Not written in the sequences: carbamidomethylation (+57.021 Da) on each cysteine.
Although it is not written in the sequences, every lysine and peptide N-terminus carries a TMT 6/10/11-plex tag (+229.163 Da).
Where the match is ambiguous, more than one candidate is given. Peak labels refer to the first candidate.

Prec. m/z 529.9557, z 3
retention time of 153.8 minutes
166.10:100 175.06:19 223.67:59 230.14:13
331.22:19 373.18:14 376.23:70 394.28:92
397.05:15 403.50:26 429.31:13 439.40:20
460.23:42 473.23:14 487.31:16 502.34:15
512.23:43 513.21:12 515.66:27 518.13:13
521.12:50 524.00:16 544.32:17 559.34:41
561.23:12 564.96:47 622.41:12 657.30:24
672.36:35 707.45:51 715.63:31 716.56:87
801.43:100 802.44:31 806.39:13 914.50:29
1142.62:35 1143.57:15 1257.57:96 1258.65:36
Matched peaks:
y2^2 166.10
y1 175.06
y3^2 223.67
y2 331.22
y6^2 394.28
y3-NH3 429.31
b2 460.23
y8^2 515.66
parent-H2O^3 524.00
y4-NH3 544.32
b3 559.34
y4 561.23
y9^2 564.96
y10^2 622.41
y5-NH3 657.30
b4 672.36
b10^2 707.45
b5 801.43
b5 M+1 802.44
b6 914.50
b8 1142.62
b8 M+1 1143.57
b9 1257.57
b9 M+1 1258.65
Possible identities: {"DDVLEILDDRR": 0.99}
Mods: only the fixed ones
Formula: C64[13C]4H115N18[15N]O24
Theoretical neutral mass: 1586.8467 Da
Precursor error: -0.9 ppm
Backbone bonds with an ion: 10 of 10
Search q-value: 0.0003
Protein match: Epidermal growth factor receptor kinase substrate 8 (Eps8, Q08509)
Taxon: Mus musculus
Neutral mass: 1586.845 Da
Order not shown by the fragments: none

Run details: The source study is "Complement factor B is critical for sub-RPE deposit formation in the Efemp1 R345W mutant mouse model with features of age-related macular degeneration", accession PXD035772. This one is from Mus musculus. Proteolytic enzyme: trypsin. MS2 spectra: CID, acquired on Orbitrap Fusion Lumos. Fragment masses are of low resolution, good to about 0.5 m/z.